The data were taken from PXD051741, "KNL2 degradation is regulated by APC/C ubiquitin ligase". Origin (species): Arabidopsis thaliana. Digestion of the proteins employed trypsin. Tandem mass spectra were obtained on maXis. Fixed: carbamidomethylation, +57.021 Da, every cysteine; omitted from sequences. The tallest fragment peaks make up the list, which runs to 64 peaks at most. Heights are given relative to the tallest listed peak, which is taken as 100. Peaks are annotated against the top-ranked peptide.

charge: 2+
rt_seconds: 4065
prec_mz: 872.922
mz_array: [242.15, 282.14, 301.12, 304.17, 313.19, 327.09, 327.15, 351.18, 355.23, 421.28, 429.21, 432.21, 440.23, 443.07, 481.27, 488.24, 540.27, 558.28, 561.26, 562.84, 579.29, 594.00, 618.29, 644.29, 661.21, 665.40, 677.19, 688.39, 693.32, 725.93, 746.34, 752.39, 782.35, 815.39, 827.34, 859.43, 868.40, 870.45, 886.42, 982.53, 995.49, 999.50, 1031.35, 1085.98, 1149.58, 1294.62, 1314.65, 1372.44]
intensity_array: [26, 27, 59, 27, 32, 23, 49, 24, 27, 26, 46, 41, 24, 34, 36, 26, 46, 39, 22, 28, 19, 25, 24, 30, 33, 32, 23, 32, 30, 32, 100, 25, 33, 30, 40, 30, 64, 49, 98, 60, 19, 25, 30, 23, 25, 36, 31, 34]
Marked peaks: 746.34 (y6), 886.42 (b8), 868.40 (b8-H2O), 301.12 (y3-H2O), 429.21 (int. WLE), 540.27 (b5-H2O), 432.21 (y4), 558.28 (b5), 313.19 (int. QAI), 815.39 (b7), 859.43 (y7), 999.50 (b9), 618.29 (y5)
Sequence: IEDSIEQAIQWLEGN (prob. 90%)
PTMs: none; Chemical formula: C76H117N19O28; Calculated monoisotopic mass: 1743.8315 Da; Explained intensity: 37%; Bonds covered: 6 of 14; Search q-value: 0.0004; Peptide ends: one end was not made by the enzyme